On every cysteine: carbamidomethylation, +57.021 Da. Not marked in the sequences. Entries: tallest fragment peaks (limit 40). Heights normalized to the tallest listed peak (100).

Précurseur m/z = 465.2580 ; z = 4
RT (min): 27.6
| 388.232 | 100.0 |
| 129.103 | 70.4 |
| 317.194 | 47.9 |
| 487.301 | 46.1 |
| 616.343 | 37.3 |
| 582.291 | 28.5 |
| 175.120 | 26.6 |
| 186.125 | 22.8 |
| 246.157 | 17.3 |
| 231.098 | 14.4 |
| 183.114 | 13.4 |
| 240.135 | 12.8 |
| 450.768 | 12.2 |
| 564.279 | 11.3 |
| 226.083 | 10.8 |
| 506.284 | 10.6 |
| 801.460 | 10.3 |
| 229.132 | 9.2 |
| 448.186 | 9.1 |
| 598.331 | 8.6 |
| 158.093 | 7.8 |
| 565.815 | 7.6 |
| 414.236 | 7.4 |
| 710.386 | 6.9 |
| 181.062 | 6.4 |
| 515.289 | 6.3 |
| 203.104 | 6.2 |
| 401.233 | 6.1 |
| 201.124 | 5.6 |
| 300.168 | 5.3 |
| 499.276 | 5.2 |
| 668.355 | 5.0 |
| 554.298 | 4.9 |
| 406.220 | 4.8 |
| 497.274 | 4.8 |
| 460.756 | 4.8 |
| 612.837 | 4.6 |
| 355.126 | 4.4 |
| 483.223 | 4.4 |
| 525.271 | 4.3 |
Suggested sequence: ENEKVKTEVGKEVAAAR, probability 0.99
Elemental formula: C78H136N24O28; Calculated monoisotopic mass: 1856.9956 Da; Matched intensity: 76%; Backbone bonds with an ion: 10 of 16; Taxon: Homo sapiens
Ions assigned: 158.093: y1-NH3, 175.120: y1, 186.125: internal GK, 203.104: internal TE-CO, 226.083: b2-H2O, 229.132: y2-NH3, 231.098: internal TE, 246.157: y2, 300.168: y3-NH3, 317.194: y3, 355.126: b3-H2O, 388.232: y4, 401.233: y8++, 406.220: b7-H2O++, 414.236: internal EVGK, 450.768: y9++, 460.756: precursor-H2O++++, 483.223: b4-H2O, 487.301: y5, 506.284: y10-H2O++, 515.289: y10++, 565.815: y11++, 582.291: b5-H2O, 598.331: y6-H2O, 612.837: b11-H2O++, 616.343: y6, 710.386: b6-H2O, 801.460: y8

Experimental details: The sample comes from Homo sapiens. Proteins were digested with trypsin. Dissociation method: HCD.